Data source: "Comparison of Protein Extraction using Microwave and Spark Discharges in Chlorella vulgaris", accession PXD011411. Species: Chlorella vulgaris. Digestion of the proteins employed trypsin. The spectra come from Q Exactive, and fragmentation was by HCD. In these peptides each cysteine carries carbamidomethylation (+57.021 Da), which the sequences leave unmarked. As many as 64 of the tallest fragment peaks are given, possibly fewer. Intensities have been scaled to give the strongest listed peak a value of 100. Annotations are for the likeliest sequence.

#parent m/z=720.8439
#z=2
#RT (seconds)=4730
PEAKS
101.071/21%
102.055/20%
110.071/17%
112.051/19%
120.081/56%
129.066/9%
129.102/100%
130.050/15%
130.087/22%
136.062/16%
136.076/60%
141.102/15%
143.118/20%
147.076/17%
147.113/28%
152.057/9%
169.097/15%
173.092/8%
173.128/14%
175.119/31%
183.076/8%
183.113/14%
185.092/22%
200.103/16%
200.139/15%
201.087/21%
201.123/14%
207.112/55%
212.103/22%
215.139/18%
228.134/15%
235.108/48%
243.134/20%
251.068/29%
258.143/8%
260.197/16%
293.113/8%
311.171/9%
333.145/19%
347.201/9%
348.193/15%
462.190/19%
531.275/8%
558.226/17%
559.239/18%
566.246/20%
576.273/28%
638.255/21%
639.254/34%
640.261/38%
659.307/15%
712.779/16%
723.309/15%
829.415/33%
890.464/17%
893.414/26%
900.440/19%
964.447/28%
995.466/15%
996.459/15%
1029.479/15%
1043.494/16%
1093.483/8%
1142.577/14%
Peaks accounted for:
175.12,y1 +R
347.20,y3 +AT
576.27,y6 +GGD
723.31,y7 +M(ox)
893.41,y9 +GL
964.45,y10 +A
1093.48,y11 +E
235.11,b2 +SF
348.19,b3 +L
559.24,y6-NH3
659.31,y7-CH4SO
829.42,y9-CH4SO
1142.58,y12-CH4SO
207.11,a2
102.06,immonium E
120.08,immonium F
Candidates:
* SFLEAGLM(ox)GGDATR (confidence 99%)
Chemical formula: C60H97N17O22S | Monoisotopic mass: 1439.6715 Da | Error: +1.2 ppm | Matched intensity: 31% | Cleavages seen: 8 of 13 | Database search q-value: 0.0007 | Neutral mass: 1439.673 Da